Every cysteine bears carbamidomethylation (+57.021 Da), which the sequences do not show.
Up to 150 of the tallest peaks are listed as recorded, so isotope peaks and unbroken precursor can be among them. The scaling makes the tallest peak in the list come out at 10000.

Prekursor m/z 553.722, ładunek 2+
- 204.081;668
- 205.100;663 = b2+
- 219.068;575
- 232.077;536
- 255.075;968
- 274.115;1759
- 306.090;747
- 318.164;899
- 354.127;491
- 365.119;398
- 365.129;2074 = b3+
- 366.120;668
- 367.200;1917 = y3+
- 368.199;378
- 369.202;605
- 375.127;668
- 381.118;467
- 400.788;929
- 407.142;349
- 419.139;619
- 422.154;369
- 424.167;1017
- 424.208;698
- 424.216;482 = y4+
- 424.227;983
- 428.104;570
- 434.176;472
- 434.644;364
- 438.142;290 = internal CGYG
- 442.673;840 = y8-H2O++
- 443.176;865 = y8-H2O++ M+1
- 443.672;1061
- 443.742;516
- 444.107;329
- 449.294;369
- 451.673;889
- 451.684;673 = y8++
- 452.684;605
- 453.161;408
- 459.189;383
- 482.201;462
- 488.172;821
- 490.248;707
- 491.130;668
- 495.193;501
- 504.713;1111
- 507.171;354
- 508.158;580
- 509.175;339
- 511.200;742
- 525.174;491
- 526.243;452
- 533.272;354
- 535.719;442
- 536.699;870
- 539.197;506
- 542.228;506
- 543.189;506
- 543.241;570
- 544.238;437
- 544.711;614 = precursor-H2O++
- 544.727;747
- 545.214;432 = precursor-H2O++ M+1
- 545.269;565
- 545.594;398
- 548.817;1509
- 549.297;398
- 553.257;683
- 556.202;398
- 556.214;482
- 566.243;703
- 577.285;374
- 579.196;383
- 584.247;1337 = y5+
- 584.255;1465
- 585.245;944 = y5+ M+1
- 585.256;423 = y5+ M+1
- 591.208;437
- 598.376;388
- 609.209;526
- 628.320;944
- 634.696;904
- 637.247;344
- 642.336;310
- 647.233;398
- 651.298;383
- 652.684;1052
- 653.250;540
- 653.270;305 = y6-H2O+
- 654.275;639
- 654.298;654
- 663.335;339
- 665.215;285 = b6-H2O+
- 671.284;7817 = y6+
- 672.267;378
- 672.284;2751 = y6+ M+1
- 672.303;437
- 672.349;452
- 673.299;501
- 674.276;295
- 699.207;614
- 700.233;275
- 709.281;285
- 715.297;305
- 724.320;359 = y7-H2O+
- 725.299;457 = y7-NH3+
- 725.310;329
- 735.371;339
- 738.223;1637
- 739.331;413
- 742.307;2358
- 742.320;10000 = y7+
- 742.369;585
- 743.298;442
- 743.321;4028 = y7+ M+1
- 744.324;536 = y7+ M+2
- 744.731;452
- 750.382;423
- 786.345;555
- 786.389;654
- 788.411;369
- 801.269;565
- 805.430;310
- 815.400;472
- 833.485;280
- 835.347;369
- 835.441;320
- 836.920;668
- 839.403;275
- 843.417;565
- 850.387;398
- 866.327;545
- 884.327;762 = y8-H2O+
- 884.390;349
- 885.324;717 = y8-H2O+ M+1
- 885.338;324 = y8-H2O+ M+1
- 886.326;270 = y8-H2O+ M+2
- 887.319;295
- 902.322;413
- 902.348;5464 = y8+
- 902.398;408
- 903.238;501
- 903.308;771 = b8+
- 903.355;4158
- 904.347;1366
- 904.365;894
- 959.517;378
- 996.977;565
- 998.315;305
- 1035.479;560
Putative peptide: GFCASCGYGK
Confidence in the match: confident
Alternatives: n/a
Mods: only the fixed ones | Molecular formula: C46H67N13O15S2 | Explained intensity: 38% | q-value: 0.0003 | Species: Candidatus Lokiarchaeum | Order taken from the database: G1-F2, G9-K10

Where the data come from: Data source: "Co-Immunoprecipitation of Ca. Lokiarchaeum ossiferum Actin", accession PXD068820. Sampled organism(s): Candidatus Lokiarchaeum ossiferum. Recorded for this sample: material: formaldehyde-crosslinked cell lysate; treatment: anti-Lokiactin antibody pull-down; extract: immunoprecipitation, on-bead digest. Digestion was done with trypsin. Measurements were performed with timsTOF HT as the instrument.